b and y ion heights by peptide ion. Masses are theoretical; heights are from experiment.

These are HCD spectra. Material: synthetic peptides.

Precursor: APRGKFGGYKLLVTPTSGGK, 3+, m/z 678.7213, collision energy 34
147.113 90 y1
169.097 10 b2
204.134 100 y2
261.156 150 y3
325.198 60 b3
348.188 260 y4
382.220 10 b4
386.217 10 b8^2
449.235 80 y5
467.748 130 b9^2
510.315 100 b5
531.796 769 b10^2
546.288 999 y6
550.837 40 y11^2
588.338 619 b11^2
632.369 10 y12^2
644.880 350 b12^2
647.336 549 y7
657.383 50 b6
694.414 150 b13^2
714.405 50 b7
744.938 80 b14^2
746.404 410 y8
771.426 130 b8
859.488 470 y9
934.489 240 b9
944.526 20 b19^2
972.572 280 y10
1062.584 110 b10
1100.667 20 y11
1175.668 30 b11
1387.821 10 b13

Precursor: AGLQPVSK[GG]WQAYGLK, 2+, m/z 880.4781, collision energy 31
147.113 60 y1
242.150 490 b3
260.197 20 y2
317.218 120 y3
370.208 190 b4
467.261 40 b5
480.282 120 y4
551.319 150 y5
566.330 50 b6
597.817 80 y9^2
653.362 20 b7
679.377 110 y6
695.878 649 y11^2
759.907 20 y12^2
865.457 290 y7
895.500 30 b8
1107.595 100 y8
1194.627 340 y9
1293.695 70 y10
1390.748 999 y11

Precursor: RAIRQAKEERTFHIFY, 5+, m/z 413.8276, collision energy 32
182.081 250 y1
249.169 30 b4^2
313.198 20 b5^2
329.150 60 y2
348.717 10 b6^2
412.764 20 b7^2
413.574 20 b10^3
447.257 30 b11^3
477.286 40 b8^2
496.279 150 b12^3
541.966 999 b13^3
579.660 40 b14^3
743.916 20 b12^2
812.445 20 b13^2